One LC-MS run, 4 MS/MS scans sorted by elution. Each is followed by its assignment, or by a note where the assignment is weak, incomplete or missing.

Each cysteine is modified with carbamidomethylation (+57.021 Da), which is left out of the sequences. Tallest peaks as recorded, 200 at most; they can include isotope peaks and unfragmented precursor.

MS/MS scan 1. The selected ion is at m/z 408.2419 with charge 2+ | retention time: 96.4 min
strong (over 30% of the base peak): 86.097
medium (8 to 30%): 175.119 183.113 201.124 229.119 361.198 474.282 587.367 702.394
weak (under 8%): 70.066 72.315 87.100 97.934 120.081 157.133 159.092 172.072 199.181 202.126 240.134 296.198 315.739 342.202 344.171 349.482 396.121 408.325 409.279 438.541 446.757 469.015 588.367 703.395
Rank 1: LDIGRNK (tentative, 40%)
Precursor neutral mass: 814.469 Da
Fragment assignments: 86.097 -> imm(L/I); 587.367 -> y(5); 229.119 -> b(2); 201.124 -> a(2); 474.282 -> y(4); 702.394 -> y(6); 588.367 -> y(5) isotope; 87.100 -> imm(L/I) isotope; 703.395 -> y(6) isotope; 342.202 -> b(3); 202.126 -> a(2) isotope

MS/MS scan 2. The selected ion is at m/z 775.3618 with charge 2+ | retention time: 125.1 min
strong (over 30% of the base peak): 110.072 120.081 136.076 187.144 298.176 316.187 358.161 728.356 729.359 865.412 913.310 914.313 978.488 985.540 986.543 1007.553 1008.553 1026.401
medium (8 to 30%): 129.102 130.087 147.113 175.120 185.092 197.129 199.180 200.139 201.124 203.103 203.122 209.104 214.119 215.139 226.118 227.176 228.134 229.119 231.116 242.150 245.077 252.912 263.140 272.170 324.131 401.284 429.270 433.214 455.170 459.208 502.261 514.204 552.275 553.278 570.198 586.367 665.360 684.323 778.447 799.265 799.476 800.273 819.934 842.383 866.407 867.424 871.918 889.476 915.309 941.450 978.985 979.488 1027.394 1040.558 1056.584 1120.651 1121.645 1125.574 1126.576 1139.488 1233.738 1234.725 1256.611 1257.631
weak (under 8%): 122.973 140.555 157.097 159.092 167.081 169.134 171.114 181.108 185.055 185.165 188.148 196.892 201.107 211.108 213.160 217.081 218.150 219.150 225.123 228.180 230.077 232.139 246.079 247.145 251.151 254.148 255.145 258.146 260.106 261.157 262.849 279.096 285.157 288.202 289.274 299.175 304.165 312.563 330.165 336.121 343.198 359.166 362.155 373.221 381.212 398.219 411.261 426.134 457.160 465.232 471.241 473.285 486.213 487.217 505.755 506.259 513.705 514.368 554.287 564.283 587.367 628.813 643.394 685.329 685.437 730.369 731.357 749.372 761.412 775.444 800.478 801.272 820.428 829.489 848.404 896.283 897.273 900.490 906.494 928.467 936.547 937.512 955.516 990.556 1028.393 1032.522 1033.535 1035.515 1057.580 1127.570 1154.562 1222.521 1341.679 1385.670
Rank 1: unknown
Precursor neutral mass: 1548.709 Da
Several fragments fit a peptide of similar m/z: HADMDNDNLLTIDELQMFIHPEETPR [z=4] - 175.120 -> y(1); 209.104 -> b(2); 272.170 -> y(2); 324.131 -> b(3); 373.221 -> y(3); 455.170 -> b(4); 502.261 -> y(4); 570.198 -> b(5); 728.356 -> y(6); 799.265 -> b(7); 865.412 -> y(7); 913.310 -> b(8); 1026.401 -> b(9); 1125.574 -> y(9); 1256.611 -> y(10)

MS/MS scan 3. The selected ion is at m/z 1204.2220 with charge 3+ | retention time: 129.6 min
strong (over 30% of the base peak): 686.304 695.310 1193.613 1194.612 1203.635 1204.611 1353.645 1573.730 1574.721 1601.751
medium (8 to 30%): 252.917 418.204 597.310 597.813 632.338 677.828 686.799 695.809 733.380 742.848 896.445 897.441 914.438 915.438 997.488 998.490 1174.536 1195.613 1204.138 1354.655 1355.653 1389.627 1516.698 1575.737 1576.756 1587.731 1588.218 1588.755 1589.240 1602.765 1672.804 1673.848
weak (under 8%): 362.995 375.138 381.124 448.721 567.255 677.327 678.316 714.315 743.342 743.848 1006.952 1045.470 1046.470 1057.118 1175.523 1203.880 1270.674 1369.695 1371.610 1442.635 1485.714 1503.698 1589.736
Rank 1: none found
Precursor neutral mass: 3609.644 Da

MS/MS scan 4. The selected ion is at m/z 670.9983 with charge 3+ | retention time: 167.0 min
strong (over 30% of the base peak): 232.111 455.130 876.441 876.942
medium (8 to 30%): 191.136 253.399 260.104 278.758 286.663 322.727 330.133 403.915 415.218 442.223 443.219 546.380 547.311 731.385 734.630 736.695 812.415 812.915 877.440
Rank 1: none found
Precursor neutral mass: 2009.973 Da

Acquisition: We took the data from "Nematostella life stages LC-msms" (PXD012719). Sampled organism(s): Nematostella vectensis. Enzymatic digestion was performed using trypsin. These are HCD spectra acquired on Q Exactive.